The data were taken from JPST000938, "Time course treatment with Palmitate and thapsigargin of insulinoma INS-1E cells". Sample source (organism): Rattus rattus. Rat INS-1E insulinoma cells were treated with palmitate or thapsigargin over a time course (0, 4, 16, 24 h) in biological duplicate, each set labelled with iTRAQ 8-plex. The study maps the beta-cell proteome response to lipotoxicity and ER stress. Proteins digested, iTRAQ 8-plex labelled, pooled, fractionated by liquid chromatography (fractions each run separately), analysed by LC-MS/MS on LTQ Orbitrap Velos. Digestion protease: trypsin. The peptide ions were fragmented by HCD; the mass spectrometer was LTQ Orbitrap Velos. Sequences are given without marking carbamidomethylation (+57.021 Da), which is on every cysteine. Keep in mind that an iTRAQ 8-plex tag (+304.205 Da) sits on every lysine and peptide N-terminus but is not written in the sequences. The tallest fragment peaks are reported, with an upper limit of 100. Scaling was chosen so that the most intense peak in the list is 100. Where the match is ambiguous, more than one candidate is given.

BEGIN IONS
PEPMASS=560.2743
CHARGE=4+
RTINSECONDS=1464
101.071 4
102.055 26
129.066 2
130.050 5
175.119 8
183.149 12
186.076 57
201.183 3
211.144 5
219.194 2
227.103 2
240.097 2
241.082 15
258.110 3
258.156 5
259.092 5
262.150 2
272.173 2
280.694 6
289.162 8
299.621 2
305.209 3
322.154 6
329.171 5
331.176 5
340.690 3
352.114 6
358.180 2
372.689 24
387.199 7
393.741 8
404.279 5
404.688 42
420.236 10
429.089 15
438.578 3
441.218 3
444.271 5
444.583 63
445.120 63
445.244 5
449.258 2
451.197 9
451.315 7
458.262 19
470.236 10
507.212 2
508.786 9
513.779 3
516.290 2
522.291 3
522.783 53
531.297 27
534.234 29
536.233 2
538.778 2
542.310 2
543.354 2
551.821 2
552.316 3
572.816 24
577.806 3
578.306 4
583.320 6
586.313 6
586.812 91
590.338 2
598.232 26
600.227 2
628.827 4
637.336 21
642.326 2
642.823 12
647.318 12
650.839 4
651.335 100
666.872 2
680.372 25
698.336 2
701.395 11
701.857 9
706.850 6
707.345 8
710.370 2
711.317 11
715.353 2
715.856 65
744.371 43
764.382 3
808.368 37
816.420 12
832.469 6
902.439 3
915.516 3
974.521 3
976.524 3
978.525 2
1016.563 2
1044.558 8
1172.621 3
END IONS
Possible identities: {"VRPEEEQEEPLM[+15.9949]EM[+15.9949]R": "99%"}
Modifications: oxidation on M12 and oxidation on M14; Elemental formula: C85[13C]7H152N25[15N]O34S2; Theoretical neutral mass: 2237.0611 Da; Error: +3.1 ppm; Cleavages seen: 13 of 14; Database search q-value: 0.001; Measured neutral mass: 2237.068 Da; Order not shown by the fragments: P3-E4
Fragment assignments: 101.071 (immonium Q); 102.055 (immonium E); 175.119 (y(1)); 183.149 (PL-28 internal); 211.144 (PL internal); 227.103 (PE internal); 240.097 (EQ-18 internal); 241.082 (EE-18 internal); 258.110 (EQ internal); 258.156 (y(2)-64); 259.092 (EE internal); 280.694 (b(2)(2+)); 299.621 (y(4)(2+)); 305.209 (intact tag); 322.154 (y(2)); 358.180 (PLM[+15.9949] internal); 372.689 (y(6)-64(2+)); 387.199 (y(3)-64); 393.741 (b(4)(2+)); 404.279 (b(1)); 404.688 (y(6)(2+)); 449.258 (b(5)-18(2+)); 451.197 (y(3)); 458.262 (b(5)(2+)); 513.779 (b(6)-18(2+)); 522.783 (b(6)(2+)); 534.234 (y(4)-64); 543.354 (b(2)-17); 577.806 (b(7)-18(2+)); 578.306 (b(7)-17(2+)); 586.812 (b(7)(2+)); 598.232 (y(4)); 642.326 (b(8)-18(2+)); 642.823 (b(8)-17(2+)); 647.318 (y(5)-64); 651.335 (b(8)(2+)); 706.850 (b(9)-18(2+)); 707.345 (b(9)-17(2+)); 711.317 (y(5)); 715.856 (b(9)(2+)); 744.371 (y(6)-64); 764.382 (b(10)(2+)); 808.368 (y(6)); 915.516 (b(5)); 1016.563 (a(6)); 1044.558 (b(6)); 1172.621 (b(7))